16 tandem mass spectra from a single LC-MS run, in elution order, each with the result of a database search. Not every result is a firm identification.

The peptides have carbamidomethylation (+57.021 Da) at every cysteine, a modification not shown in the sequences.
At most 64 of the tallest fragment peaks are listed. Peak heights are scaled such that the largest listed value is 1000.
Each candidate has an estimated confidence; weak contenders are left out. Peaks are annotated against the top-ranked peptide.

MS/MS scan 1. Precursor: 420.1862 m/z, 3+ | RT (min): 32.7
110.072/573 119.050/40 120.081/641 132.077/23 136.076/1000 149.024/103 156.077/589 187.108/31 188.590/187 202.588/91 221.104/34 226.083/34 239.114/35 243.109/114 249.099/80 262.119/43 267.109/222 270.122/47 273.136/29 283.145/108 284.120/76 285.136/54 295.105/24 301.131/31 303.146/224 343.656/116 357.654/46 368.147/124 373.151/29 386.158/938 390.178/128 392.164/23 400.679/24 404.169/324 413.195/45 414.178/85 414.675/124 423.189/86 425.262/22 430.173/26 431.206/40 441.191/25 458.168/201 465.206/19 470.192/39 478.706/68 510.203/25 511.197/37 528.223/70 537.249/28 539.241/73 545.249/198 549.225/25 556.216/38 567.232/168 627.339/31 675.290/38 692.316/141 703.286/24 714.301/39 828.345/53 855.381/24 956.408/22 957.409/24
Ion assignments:
immonium H	110.07
immonium F	120.08
immonium Y	136.08
y1	156.08
b3^2	202.59
a2	239.11
internal NQ	243.11
b2-H2O	249.10
internal FN	262.12
b2	267.11
internal HY-CO	273.14
b4^2	284.12
y2-H2O	285.14
internal HY	301.13
y2	303.15
b5^2	357.65
b3-H2O	386.16
internal FNQ	390.18
b3	404.17
y3-H2O	413.20
parent-H2O^3	414.18
b6^2	414.68
internal EHY	430.17
y3	431.21
b7-NH3^2	470.19
b7^2	478.71
y4-NH3	528.22
internal FNQF	537.25
a4	539.24
y4	545.25
b4-H2O	549.23
b4	567.23
y5-NH3	675.29
y5	692.32
b5	714.30
b6	828.35
y6	855.38
b7	956.41
b7 M+1	957.41
Proposed peptides:
* HEHYFNQFH (almost certain)
Molecular formula: C59H71N17O15
Calculated monoisotopic mass: 1257.5316 Da

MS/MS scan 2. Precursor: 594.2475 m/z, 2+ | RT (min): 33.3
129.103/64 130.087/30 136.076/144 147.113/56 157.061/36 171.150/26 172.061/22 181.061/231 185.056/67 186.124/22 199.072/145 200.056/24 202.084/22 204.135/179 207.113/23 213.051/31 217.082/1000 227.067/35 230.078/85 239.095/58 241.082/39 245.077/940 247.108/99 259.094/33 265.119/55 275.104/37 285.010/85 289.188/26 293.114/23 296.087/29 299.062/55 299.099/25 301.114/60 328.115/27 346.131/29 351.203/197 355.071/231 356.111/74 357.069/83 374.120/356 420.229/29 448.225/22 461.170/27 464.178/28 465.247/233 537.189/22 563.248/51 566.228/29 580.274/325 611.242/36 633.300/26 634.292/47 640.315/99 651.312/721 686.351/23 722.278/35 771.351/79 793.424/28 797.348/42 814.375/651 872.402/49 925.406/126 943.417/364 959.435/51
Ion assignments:
y1-H2O	129.10
y1-NH3	130.09
immonium Y	136.08
y1	147.11
y2-H2O	186.12
internal DN-CO	202.08
y2	204.14
a2	217.08
b2-H2O	227.07
internal DN	230.08
internal EE-H2O	241.08
b2	245.08
internal EE	259.09
internal EY-CO	265.12
internal EY-H2O	275.10
internal EY	293.11
internal ADN	301.11
y3	351.20
b3-H2O	356.11
b3	374.12
y4-NH3	448.23
internal YADN	464.18
y4	465.25
b4	537.19
y5-NH3	563.25
y5	580.27
y6-H2O	633.30
y6	651.31
y7-NH3	797.35
y7	814.38
y8-H2O	925.41
y8	943.42
Proposed peptides:
* DEEYADNFGK (almost certain)
Molecular formula: C51H70N12O21
Calculated monoisotopic mass: 1186.4778 Da

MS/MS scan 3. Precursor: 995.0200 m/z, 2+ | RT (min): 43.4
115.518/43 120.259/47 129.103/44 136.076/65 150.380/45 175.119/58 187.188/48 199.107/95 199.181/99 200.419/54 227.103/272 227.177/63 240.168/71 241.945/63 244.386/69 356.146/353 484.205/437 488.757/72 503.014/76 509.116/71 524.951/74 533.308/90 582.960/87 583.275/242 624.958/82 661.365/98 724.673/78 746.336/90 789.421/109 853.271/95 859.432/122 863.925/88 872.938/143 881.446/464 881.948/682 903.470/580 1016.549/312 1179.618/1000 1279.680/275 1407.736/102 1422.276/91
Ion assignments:
immonium Y	136.08
y1	175.12
internal PE-CO	199.11
a2	199.18
internal PE	227.10
b2	227.18
internal PEE	356.15
y5	533.31
y6	661.37
y7	789.42
y15-H2O^2	872.94
y15^2	881.95
y8	903.47
y9	1016.55
y10	1179.62
y12	1407.74
Proposed peptides:
* LLPEEQ[+0.9840]VYLNQQSGTIR (highly likely)
Molecular formula: C87H141N23O30
Calculated monoisotopic mass: 1988.0215 Da

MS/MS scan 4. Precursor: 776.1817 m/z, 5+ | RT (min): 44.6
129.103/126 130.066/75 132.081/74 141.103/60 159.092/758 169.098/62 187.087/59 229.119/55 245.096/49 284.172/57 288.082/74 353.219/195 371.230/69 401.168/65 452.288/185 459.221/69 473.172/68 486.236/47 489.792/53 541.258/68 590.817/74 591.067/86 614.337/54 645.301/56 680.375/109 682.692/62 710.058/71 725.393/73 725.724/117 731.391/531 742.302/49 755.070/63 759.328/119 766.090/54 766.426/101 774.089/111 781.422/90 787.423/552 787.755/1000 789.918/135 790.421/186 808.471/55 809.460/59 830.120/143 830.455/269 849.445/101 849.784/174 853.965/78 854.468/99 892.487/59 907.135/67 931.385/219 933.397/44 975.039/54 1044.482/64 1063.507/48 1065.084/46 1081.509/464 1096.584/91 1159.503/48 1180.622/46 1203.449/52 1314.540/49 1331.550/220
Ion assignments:
y1-H2O	129.10
internal PA-CO	141.10
immonium W	159.09
internal PA	169.10
internal DL	229.12
internal PM[+15.9949]	245.10
y2	284.17
internal DGD	288.08
internal GDLD	401.17
b4	459.22
internal PM[+15.9949]LQ	486.24
y9^2	489.79
internal PM[+15.9949]LQK	614.34
b5	645.30
y6	680.38
y19^3	731.39
y20^3	755.07
y21^3	787.42
y21^3 M+1	787.76
y14^2	789.92
y14^2 M+1	790.42
y7	808.47
y22^3	849.45
y22^3 M+1	849.78
y15^2	853.97
y15^2 M+1	854.47
b8	931.39
b9	1044.48
y19^2	1096.58
b10	1159.50
y21^2	1180.62
b12	1331.55
Proposed peptides:
* KQSDWNGDLDGDWPAPM[+15.9949]LQKPPYQDGLKPEGIHK (highly likely)
Molecular formula: C173H258N46O54S
Calculated monoisotopic mass: 3875.8577 Da

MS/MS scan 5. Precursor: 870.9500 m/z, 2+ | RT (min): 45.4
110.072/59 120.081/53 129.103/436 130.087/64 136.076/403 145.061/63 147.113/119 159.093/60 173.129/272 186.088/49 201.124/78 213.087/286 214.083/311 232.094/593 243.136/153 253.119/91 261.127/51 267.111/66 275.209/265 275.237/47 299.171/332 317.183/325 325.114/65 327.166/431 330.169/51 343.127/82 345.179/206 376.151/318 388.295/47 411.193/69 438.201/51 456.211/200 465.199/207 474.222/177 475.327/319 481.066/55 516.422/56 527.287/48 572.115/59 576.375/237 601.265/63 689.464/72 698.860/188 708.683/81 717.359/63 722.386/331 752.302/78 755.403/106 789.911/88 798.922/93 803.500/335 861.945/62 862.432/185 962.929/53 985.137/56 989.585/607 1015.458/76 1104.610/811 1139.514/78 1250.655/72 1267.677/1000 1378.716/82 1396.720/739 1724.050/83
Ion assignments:
y1-H2O	129.10
y1-NH3	130.09
immonium Y	136.08
b2	145.06
y1	147.11
immonium W	159.09
internal SI-CO	173.13
internal SI	201.12
b3-H2O	214.08
b3	232.09
internal IE	243.14
y2	275.21
a4	317.18
b4-H2O	327.17
internal SIE	330.17
b4	345.18
y3	388.30
b5-H2O	456.21
b5	474.22
y4	475.33
y5	576.38
y6	689.46
y11^2	698.86
y12^2	755.40
y13-H2O^2	789.91
y13^2	798.92
y7	803.50
parent-H2O^2	861.95
parent-NH3^2	862.43
y8	989.59
y9	1104.61
y10-NH3	1250.66
y10	1267.68
y11-H2O	1378.72
y11	1396.72
Proposed peptides:
* SGSIEYDWNLTSLKK (almost certain)
Molecular formula: C78H121N19O26
Calculated monoisotopic mass: 1739.8730 Da

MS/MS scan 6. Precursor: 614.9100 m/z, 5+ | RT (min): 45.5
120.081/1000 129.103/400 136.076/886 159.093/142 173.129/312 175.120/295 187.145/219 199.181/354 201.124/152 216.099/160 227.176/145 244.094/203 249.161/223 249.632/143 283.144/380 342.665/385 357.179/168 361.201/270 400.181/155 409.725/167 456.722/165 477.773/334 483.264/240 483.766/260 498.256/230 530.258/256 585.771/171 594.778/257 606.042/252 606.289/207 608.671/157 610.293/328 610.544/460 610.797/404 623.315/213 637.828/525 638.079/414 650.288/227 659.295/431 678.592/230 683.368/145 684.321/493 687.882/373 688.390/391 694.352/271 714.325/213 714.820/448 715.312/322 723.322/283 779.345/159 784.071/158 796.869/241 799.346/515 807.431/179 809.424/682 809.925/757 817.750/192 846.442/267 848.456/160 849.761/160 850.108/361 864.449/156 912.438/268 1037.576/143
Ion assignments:
immonium F	120.08
immonium Y	136.08
immonium W	159.09
y1	175.12
y3^2	249.63
y5^2	342.67
y2	361.20
y6^2	400.18
y7^2	456.72
y3	498.26
y8^2	530.26
y9-H2O^2	585.77
y9^2	594.78
y10-H2O^2	650.29
y10^2	659.30
y5	684.32
y11-H2O^2	714.33
y11-NH3^2	714.82
y11^2	723.32
y12^2	796.87
y6	799.35
y7	912.44
Proposed peptides:
* AICM[+15.9949]LRVALATVYFQEEFLDGEHWR (highly likely)
Molecular formula: C139H208N36O39S2
Calculated monoisotopic mass: 3069.4841 Da

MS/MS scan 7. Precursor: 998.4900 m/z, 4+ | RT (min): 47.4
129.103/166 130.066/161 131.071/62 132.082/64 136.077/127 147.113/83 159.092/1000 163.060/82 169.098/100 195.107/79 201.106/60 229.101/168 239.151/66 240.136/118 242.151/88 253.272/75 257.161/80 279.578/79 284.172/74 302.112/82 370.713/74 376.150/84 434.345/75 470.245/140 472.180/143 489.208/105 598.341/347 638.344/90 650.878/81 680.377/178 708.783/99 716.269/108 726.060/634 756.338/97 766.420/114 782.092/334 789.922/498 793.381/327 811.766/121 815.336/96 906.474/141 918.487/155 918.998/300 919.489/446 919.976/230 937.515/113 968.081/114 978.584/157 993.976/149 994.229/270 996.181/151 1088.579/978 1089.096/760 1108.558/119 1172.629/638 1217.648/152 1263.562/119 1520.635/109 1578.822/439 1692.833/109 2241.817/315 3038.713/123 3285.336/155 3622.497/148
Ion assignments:
y1-H2O	129.10
immonium Y	136.08
y1	147.11
immonium W	159.09
internal PA	169.10
internal PM-CO	201.11
internal PM	229.10
internal LQ	242.15
internal KQ	257.16
y2	284.17
internal DW	302.11
internal PMLQ	470.25
internal PMLQK	598.34
y6	680.38
y19^3	726.06
y21^3	782.09
y14^2	789.92
b14-H2O^2	815.34
y9	978.58
parent-H2O^4	993.98
parent-NH3^4	994.23
y19^2	1088.58
y21^2	1172.63
y14	1578.82
y30-H2O^2	1692.83
Proposed peptides:
* [+43.0058]-SKQSDWNGDLDGDWPAPMLQKPPYQDGLKPEGIHK (about even)

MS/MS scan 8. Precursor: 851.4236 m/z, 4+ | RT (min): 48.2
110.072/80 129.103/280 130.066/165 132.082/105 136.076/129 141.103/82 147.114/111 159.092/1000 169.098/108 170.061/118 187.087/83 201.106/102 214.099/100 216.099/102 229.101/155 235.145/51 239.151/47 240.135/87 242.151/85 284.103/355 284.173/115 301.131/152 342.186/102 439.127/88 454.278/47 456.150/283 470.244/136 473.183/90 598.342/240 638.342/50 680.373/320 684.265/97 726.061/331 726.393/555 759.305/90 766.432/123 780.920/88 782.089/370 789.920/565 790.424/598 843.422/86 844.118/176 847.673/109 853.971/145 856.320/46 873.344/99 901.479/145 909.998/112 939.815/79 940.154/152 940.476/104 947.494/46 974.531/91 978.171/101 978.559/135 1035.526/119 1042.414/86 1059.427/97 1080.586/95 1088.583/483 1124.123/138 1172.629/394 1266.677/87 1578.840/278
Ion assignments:
immonium H	110.07
y1-H2O	129.10
immonium Y	136.08
internal PA-CO	141.10
y1	147.11
immonium W	159.09
internal PA	169.10
internal PM-CO	201.11
internal PM	229.10
internal LQ	242.15
b2-NH3	284.10
y2	284.17
b2	301.13
internal PML	342.19
y4	454.28
b4-NH3	456.15
internal PMLQ	470.24
b4	473.18
internal PMLQK	598.34
y6	680.37
b6-NH3	684.27
y19^3	726.06
y19^3 M+1	726.39
y14-H2O^2	780.92
y21^3	782.09
y14^2	789.92
y14^2 M+1	790.42
y22^3	844.12
y15^2	853.97
b8-NH3	856.32
b8	873.34
y24^3	901.48
y25^3	939.82
y25^3 M+1	940.15
y17^2	974.53
y9	978.56
b9	1059.43
y19^2	1088.58
y20^2	1124.12
y21^2	1172.63
y14	1578.84
Proposed peptides:
* WNGDLDGDWPAPMLQKPPYQDGLKPEGIHK (almost certain)
Molecular formula: C155H228N40O45S
Calculated monoisotopic mass: 3401.6503 Da

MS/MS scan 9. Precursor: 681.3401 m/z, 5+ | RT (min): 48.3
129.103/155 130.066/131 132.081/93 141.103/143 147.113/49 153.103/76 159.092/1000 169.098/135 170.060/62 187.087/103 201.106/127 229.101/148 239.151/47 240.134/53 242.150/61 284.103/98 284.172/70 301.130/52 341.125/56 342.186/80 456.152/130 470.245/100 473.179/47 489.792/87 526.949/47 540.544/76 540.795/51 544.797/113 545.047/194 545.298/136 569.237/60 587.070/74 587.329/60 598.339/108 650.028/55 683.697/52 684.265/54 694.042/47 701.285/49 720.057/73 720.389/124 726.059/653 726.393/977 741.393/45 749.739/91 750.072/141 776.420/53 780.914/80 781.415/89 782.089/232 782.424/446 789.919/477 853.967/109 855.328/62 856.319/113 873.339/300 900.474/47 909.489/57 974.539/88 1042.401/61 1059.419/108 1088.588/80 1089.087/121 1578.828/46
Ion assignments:
y1-H2O	129.10
internal PA-CO	141.10
y1	147.11
immonium W	159.09
internal PA	169.10
internal PM-CO	201.11
internal PM	229.10
internal LQ	242.15
b2-NH3	284.10
y2	284.17
b2	301.13
b3-NH3	341.13
internal PML	342.19
b4-NH3	456.15
internal PMLQ	470.25
b4	473.18
y9^2	489.79
y14^3	526.95
b5-NH3	569.24
internal PMLQK	598.34
y17^3	650.03
b6-NH3	684.27
b6	701.29
y19^3	726.06
y19^3 M+1	726.39
y13^2	741.39
y20^3	749.74
y20^3 M+1	750.07
y14-H2O^2	780.91
y14-H2O^2 M+1	781.42
y21^3	782.09
y21^3 M+1	782.42
y14^2	789.92
y15^2	853.97
b8-H2O	855.33
b8-NH3	856.32
b8	873.34
y16-NH3^2	909.49
y17^2	974.54
b9-NH3	1042.40
b9	1059.42
y19^2	1088.59
y19^2 M+1	1089.09
y14	1578.83
Proposed peptides:
* WNGDLDGDWPAPMLQKPPYQDGLKPEGIHK (highly likely)
Molecular formula: C155H228N40O45S
Calculated monoisotopic mass: 3401.6503 Da

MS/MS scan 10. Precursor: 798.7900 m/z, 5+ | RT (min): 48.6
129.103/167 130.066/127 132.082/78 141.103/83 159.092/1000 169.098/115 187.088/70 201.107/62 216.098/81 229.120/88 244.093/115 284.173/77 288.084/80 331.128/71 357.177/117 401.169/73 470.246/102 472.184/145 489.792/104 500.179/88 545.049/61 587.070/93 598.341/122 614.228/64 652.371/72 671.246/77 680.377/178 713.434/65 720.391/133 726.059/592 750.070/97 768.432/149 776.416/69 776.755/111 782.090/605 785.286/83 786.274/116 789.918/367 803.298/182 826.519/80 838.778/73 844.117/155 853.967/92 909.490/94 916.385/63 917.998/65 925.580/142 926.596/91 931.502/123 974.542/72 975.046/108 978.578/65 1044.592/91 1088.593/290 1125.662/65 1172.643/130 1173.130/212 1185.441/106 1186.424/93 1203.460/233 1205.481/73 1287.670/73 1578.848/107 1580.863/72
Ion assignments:
y1-H2O	129.10
internal PA-CO	141.10
immonium W	159.09
internal PA	169.10
internal QS	216.10
internal DL	229.12
internal QD	244.09
y2	284.17
internal DGD	288.08
internal QSD	331.13
internal GDLD	401.17
internal PMLQ	470.25
y9^2	489.79
internal PMLQK	598.34
y6	680.38
y19^3	726.06
y21^3	782.09
y14^2	789.92
y22^3	844.12
y15^2	853.97
y16-NH3^2	909.49
y16^2	918.00
y17^2	974.54
y17^2 M+1	975.05
y9	978.58
y19^2	1088.59
y21^2	1172.64
y14	1578.85
Proposed peptides:
* [+42.0106]-SKQSDWNGDLDGDWPAPMLQKPPYQDGLKPEGIHK (highly likely)
Molecular formula: C178H265N47O56S
Calculated monoisotopic mass: 3988.9054 Da

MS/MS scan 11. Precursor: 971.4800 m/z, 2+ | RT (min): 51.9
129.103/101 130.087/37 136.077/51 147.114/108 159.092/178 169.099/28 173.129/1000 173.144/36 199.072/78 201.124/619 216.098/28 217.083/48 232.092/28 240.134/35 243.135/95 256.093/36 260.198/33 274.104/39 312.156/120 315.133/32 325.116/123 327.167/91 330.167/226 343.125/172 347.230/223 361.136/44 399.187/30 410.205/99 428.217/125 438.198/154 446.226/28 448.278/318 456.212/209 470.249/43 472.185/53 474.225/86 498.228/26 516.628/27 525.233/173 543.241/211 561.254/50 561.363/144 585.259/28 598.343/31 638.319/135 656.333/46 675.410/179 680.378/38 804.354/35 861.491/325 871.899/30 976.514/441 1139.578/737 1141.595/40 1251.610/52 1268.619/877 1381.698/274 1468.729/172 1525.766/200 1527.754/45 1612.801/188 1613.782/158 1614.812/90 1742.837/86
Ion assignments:
y1-H2O	129.10
y1-NH3	130.09
immonium Y	136.08
y1	147.11
immonium W	159.09
a2	173.13
internal ES-H2O	199.07
b2	201.12
internal ES	217.08
internal SGS	232.09
internal IE	243.14
internal ESG-H2O	256.09
y2	260.20
internal ESG	274.10
b3-H2O	312.16
b3	330.17
y3	347.23
internal ESGS	361.14
b4-H2O	399.19
a5	446.23
y4	448.28
b5-H2O	456.21
b5	474.23
b6-H2O	543.24
b6	561.25
y5	561.36
b7-H2O	656.33
y6	675.41
y7	861.49
y8	976.51
y9	1139.58
y10-NH3	1251.61
y10	1268.62
y11	1381.70
y12	1468.73
y13	1525.77
y14	1612.80
Proposed peptides:
* SIESGSIEYDWNLTSLK (almost certain)
Molecular formula: C86H132N20O31
Calculated monoisotopic mass: 1940.9367 Da

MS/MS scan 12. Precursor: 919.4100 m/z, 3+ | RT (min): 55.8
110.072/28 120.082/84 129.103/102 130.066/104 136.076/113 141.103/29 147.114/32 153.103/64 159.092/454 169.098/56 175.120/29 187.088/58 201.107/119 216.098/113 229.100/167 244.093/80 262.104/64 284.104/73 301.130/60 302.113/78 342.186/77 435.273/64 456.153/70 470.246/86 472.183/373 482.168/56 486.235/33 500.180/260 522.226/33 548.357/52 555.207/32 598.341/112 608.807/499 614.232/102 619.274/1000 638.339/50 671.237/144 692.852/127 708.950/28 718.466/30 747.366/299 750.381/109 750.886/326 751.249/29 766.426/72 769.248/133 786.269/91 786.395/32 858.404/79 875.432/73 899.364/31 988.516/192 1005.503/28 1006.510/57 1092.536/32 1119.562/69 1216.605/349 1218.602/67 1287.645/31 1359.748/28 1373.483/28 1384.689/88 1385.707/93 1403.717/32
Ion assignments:
immonium Y	136.08
internal PA-CO	141.10
immonium W	159.09
internal PA	169.10
internal PM-CO	201.11
internal PM	229.10
y2-H2O	244.09
y2	262.10
internal WN	301.13
internal DW	302.11
internal PML	342.19
internal PMLQ	470.25
a4	472.18
b4-H2O	482.17
internal PPYQ	486.24
b4	500.18
y4	522.23
internal PMLQK	598.34
y10^2	608.81
b5	614.23
y5	619.27
internal PAPMLQ	638.34
b6	671.24
y12^2	692.85
y6	747.37
b7-NH3	769.25
b7	786.27
y7-NH3	858.40
y7	875.43
b8	899.36
y8	988.52
y9	1119.56
y10	1216.61
y11	1287.65
y12	1384.69
Proposed peptides:
* [-17.0265]-QSDWNGDLDGDWPAPMLQKPPYQD (almost certain)
Molecular formula: C123H170N30O41S
Calculated monoisotopic mass: 2755.1860 Da

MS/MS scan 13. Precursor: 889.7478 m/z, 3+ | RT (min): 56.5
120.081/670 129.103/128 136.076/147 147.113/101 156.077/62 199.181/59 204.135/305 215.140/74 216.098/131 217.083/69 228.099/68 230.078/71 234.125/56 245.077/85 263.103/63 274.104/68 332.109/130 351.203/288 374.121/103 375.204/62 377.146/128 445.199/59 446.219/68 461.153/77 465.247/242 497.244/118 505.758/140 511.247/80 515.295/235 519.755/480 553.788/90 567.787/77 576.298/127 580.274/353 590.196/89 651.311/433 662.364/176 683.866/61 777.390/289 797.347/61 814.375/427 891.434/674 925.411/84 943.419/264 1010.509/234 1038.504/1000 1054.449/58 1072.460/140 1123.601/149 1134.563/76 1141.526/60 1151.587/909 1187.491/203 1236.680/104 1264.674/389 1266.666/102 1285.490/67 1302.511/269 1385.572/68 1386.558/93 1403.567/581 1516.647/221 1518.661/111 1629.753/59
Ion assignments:
immonium F	120.08
y1-H2O	129.10
immonium Y	136.08
y1	147.11
y2	204.14
internal TI	215.14
internal TD	217.08
internal DN	230.08
internal DE	245.08
internal FD	263.10
internal TDD	332.11
y3	351.20
internal DEE	374.12
internal NFL	375.20
internal FDN	377.15
b8^2	446.22
internal TDDE	461.15
y4	465.25
b9-NH3^2	511.25
b5	515.30
b9^2	519.76
b10-NH3^2	567.79
b10^2	576.30
y5	580.27
y6	651.31
b6	662.36
b7	777.39
y7-NH3	797.35
y7	814.38
b8	891.43
y8-H2O	925.41
y8	943.42
a9	1010.51
b9	1038.50
y9-H2O	1054.45
y9	1072.46
b10-NH3	1134.56
b10	1151.59
y10	1187.49
a11	1236.68
b11	1264.67
y11-NH3	1285.49
y11	1302.51
y12	1403.57
y13	1516.65
Proposed peptides:
* RSGTIFDNFLITDDEEYADNFGK (almost certain)
Molecular formula: C118H171N29O42
Calculated monoisotopic mass: 2666.2136 Da

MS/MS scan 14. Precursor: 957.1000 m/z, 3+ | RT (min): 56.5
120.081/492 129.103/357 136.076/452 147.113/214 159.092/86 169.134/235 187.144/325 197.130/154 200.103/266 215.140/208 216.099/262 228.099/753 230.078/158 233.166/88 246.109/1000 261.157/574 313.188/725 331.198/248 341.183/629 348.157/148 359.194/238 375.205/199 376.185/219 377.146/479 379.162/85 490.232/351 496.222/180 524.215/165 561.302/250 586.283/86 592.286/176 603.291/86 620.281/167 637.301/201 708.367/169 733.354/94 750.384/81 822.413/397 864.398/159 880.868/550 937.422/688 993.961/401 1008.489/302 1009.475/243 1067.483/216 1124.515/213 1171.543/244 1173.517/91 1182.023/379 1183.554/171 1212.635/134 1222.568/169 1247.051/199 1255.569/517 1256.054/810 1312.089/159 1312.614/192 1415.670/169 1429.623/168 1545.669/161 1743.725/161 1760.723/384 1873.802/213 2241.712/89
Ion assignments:
immonium F	120.08
immonium Y	136.08
immonium W	159.09
b3-H2O	228.10
b3	246.11
a4	331.20
b4-H2O	341.18
b4	359.19
internal NFL	375.21
internal IFD	376.19
internal FDN	377.15
internal IFDN	490.23
internal FDNF	524.22
b8-H2O	864.40
y9	1009.48
y20-H2O^2	1173.52
b22^2	1247.05
y21^2	1256.05
y15-H2O	1743.73
Proposed peptides:
* SGTIFDNFLITDDEEYADNFGKATW (about even)

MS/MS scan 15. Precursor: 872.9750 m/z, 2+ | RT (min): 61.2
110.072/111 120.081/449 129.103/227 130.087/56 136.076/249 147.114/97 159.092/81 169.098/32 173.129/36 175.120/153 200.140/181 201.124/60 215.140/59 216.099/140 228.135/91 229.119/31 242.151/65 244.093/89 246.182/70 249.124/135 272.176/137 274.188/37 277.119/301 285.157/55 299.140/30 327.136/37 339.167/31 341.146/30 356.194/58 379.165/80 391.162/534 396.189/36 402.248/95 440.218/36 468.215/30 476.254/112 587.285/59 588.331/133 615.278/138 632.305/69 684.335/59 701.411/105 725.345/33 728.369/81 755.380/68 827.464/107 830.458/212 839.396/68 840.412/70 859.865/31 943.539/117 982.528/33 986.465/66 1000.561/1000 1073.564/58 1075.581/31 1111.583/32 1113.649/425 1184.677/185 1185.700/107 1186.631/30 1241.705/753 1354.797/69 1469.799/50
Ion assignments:
immonium F	120.08
immonium W	159.09
y1	175.12
internal NI-CO	200.14
internal EN-CO	216.10
internal NI	228.14
internal IGA	242.15
internal EN	244.09
a2	249.12
y2	274.19
b2	277.12
internal NIG	285.16
internal NIGA	356.19
b3	391.16
y3	402.25
y4	588.33
b6-NH3	615.28
b6	632.31
y5	701.41
b7-NH3	728.37
y6	830.46
y7	943.54
y8	1000.56
y9	1113.65
y10	1184.68
y11	1241.71
y12	1354.80
Proposed peptides:
* FENIGAIGLELWQVR (almost certain)
Molecular formula: C81H125N21O22
Calculated monoisotopic mass: 1743.9308 Da

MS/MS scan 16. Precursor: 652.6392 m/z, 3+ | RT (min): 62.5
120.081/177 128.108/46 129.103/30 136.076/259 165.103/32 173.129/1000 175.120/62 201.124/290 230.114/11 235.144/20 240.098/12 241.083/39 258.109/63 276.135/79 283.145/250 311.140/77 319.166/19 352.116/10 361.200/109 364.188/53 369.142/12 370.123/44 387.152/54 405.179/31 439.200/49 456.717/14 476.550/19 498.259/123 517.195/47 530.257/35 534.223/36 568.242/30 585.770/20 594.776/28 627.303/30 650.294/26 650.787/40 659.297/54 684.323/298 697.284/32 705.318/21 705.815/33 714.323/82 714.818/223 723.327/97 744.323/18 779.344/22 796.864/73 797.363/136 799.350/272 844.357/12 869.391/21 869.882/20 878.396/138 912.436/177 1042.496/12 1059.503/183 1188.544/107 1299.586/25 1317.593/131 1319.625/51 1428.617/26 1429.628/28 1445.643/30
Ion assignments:
immonium F	120.08
immonium Y	136.08
a2	173.13
y1	175.12
b2	201.12
internal QE-CO	230.11
internal QE-H2O	240.10
internal QE	258.11
internal FQ	276.14
internal YF-CO	283.15
internal YF	311.14
y2	361.20
b3	364.19
internal QEE-H2O	369.14
internal QEE	387.15
internal FQE	405.18
internal YFQ	439.20
y7^2	456.72
y3	498.26
y8^2	530.26
internal FQEE	534.22
internal YFQE	568.24
y9-H2O^2	585.77
y9^2	594.78
y4	627.30
y10-H2O^2	650.29
y10-NH3^2	650.79
y10^2	659.30
y5	684.32
y11-H2O^2	714.32
y11-NH3^2	714.82
y11^2	723.33
y12^2	796.86
y12^2 M+1	797.36
y6	799.35
y13-H2O^2	869.39
y13-NH3^2	869.88
y13^2	878.40
y7	912.44
y8	1059.50
y9	1188.54
y10-H2O	1299.59
y10	1317.59
y11-NH3	1428.62
y11-NH3 M+1	1429.63
y11	1445.64
Proposed peptides:
* TVYFQEEFLDGEHWR (almost certain)
Molecular formula: C91H122N22O27
Calculated monoisotopic mass: 1954.8850 Da

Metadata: Sample from Homo sapiens. MS/MS fragmentation: HCD.